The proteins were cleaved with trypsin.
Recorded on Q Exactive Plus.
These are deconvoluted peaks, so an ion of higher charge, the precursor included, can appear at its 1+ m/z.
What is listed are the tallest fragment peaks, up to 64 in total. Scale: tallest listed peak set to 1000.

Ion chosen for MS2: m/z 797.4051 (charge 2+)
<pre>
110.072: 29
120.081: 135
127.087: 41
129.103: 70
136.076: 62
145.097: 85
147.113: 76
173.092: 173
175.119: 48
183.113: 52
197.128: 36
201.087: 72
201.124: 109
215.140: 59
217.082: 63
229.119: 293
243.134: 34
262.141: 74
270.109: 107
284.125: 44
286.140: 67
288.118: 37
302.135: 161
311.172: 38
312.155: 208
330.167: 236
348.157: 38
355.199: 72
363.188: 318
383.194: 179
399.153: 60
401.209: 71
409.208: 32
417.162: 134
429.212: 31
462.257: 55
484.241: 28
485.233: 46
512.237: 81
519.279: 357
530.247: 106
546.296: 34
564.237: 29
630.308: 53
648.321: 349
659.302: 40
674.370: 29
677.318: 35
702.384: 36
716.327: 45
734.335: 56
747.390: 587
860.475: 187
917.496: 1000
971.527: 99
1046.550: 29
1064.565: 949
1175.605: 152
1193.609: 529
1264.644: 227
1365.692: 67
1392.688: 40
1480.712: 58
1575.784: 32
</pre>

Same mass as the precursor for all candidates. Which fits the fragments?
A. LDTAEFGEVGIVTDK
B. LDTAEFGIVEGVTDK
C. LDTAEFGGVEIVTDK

B fits best. Per candidate, the matched b and y ions number 17 for A, 19 for B and 17 for C.

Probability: 99%
Peak identities: y1 147.113, y2 262.141, y3 363.188, y4 462.257, y5 519.279, y6 648.321, y7 747.390, y8 860.475, y9 917.496, y10 1064.565, y11 1193.609, y12 1264.644, y13 1365.692, y14 1480.712, b2 229.119, b3 330.167, b5 530.247, b6 677.318, b7 734.335, y1-H2O 129.103, y6-H2O 630.308, y10-H2O 1046.550, y11-H2O 1175.605, b3-H2O 312.155, b4-H2O 383.194, b5-H2O 512.237, b6-H2O 659.302, b7-H2O 716.327, a2 201.124, internal TA-CO 145.097, internal TA 173.092, internal AE 201.087, internal DT 217.082, internal DTA-H2O 270.109, internal TAE-H2O 284.125, internal VEG 286.140, internal DTA 288.118, internal TAE 302.135, internal AEF 348.157, internal DTAE 417.162, imm(F) 120.081